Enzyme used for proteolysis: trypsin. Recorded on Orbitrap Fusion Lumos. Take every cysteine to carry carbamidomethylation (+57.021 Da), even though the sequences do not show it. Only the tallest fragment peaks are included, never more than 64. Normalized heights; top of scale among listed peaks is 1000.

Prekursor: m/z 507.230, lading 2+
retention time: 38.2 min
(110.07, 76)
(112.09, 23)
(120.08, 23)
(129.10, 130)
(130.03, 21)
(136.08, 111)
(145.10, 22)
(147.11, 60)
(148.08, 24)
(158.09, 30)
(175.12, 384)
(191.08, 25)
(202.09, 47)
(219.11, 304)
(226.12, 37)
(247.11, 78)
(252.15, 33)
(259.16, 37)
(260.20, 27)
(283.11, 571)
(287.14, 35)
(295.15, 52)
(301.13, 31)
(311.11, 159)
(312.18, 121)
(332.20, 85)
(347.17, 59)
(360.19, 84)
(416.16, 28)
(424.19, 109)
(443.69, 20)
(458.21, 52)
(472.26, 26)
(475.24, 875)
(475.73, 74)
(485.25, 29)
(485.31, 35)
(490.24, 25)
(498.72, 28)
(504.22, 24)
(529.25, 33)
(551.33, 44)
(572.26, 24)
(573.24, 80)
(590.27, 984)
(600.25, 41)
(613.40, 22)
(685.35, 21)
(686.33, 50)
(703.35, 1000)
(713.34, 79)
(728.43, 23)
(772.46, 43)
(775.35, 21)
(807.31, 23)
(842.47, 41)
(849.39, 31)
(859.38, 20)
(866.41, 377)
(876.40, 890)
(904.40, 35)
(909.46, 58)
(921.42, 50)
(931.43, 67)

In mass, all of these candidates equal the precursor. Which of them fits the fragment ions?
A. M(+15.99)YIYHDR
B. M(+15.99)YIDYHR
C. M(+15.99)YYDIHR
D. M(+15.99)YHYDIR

Answer: B
Match counts for b and y ions: 6 for A, 8 for B, 5 for C and 4 for D.

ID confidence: near certain
Fragment assignments: 175.12 y1; 312.18 y2; 475.24 y3; 590.27 y4; 703.35 y5; 866.41 y6; 311.11 b2; 424.19 b3; 158.09 y1-NH3; 295.15 y2-NH3; 458.21 y3-NH3; 572.26 y4-H2O; 573.24 y4-NH3; 685.35 y5-H2O; 686.33 y5-NH3; 849.39 y6-NH3; 247.11 b2-CH4SO; 360.19 b3-CH4SO; 283.11 a2; 301.13 internal-YH; 416.16 internal-DYH; 110.07 imm. H; 112.09 imm. R-NH3; 136.08 imm. Y